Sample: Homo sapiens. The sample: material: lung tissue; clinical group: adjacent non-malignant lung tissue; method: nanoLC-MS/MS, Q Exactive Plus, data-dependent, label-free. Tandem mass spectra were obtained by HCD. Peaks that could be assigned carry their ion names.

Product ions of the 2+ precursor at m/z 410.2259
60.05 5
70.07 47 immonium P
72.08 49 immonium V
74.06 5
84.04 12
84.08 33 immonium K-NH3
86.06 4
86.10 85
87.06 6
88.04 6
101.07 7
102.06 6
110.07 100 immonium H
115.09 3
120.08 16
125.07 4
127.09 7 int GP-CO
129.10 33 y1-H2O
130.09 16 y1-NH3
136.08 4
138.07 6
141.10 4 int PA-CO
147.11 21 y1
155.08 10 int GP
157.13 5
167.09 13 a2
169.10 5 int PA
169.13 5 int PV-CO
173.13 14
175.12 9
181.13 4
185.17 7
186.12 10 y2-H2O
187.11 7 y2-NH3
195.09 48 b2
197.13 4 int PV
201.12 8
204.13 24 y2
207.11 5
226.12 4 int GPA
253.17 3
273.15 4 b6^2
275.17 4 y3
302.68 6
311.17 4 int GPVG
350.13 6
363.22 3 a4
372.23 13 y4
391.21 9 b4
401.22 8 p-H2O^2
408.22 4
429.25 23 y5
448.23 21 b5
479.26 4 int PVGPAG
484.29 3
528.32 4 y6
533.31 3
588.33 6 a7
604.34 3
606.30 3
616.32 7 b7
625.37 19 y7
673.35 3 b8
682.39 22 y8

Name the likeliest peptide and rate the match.
HGPVGPAGK (confidence 99%)

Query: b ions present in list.
b2, b4, b5, b6, b7 and b8.

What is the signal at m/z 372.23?
At m/z 372.23 the ion is y4, which denotes the last 4 residues (PAGK), charge 1+.

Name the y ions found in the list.
y1, y2, y3, y4, y5, y6, y7 and y8.